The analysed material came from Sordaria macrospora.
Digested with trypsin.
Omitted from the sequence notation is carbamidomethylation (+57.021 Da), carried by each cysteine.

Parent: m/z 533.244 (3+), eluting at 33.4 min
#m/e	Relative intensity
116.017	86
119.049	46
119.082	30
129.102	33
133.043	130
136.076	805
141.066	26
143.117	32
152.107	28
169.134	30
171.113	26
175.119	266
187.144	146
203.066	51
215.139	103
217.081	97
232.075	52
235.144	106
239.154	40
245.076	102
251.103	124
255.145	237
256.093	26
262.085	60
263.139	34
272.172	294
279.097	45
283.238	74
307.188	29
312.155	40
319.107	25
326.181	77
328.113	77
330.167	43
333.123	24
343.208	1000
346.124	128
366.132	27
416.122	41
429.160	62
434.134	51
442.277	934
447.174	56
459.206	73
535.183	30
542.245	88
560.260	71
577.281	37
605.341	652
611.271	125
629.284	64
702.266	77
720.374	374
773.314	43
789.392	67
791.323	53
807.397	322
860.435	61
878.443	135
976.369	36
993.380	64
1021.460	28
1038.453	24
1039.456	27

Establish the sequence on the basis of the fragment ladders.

Given a precursor m/z of 533.244 and a charge of 3+, the neutral mass equals 1596.710 Da.

y series, reading in from the C-terminus, initial value water plus a proton (19.018):
y1 175.119: +156.101 = R
y2 272.172: +97.053 = P
y3 343.208: +71.036 = A
y4 442.277: +99.069 = V
y5 605.341: +163.064 = Y
y6 720.374: +115.033 = D
y7 807.397: +87.023 = S
y8 878.443: +71.046 = A
Gap between the last y ion and the whole peptide (MH+): 719.27 = a gap (residues unknown)

b series, read from the N-terminus, beginning at a proton (1.007):
b2 215.139: +214.132 = perhaps L/I + T (order unknown)
b3 330.167: +115.028 = D
b4 459.206: +129.039 = E
b5 560.260: +101.054 = T
b7 791.323: +231.063 = perhaps A + C(+57.02) (order unknown)
b9 993.380: +202.057 = perhaps D + S (order unknown)

Between the cleavages of b 560.260 and y 878.443, by the precursor mass: 160.02 = C(+57.02)

Putting the steps together: <gap 214.132>DETCASDYVAPR. This is not a full sequence.

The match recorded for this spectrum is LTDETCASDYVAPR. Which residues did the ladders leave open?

214.132 Da is LT, whose residues add up to 214.132.
Total: 1596.709 Da calculated, 1596.710 Da from the precursor.

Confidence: firm, 99%
Fragment assignments: immonium C(cam) (133.043) | immonium Y (136.076) | int VA-28 (143.117) | int VA (171.113) | y1 (175.119) | a2 (187.144) | int SD (203.066) | b2 (215.139) | int TD (217.081) | int CA (232.075) | int YV-28 (235.144) | int DE (245.076) | int DY-28 (251.103) | y2-17 (255.145) | int TC (262.085) | int YV (263.139) | y2 (272.172) | int DY (279.097) | b3-18 (312.155) | int CAS (319.107) | y3-17 (326.181) | int TDE-18 (328.113) | b3 (330.167) | int TCA (333.123) | y3 (343.208) | int TDE (346.124) | int SDY (366.132) | int CASD (434.134) | y4 (442.277) | int TDET (447.174) | b4 (459.206) | b5-18 (542.245) | b5 (560.260) | y5 (605.341) | y6 (720.374) | b7-18 (773.314) | y7-18 (789.392) | b7 (791.323) | y7 (807.397) | y8-18 (860.435) | y8 (878.443) | b9 (993.380) | y9 (1038.453) | y9 M+1 (1039.456)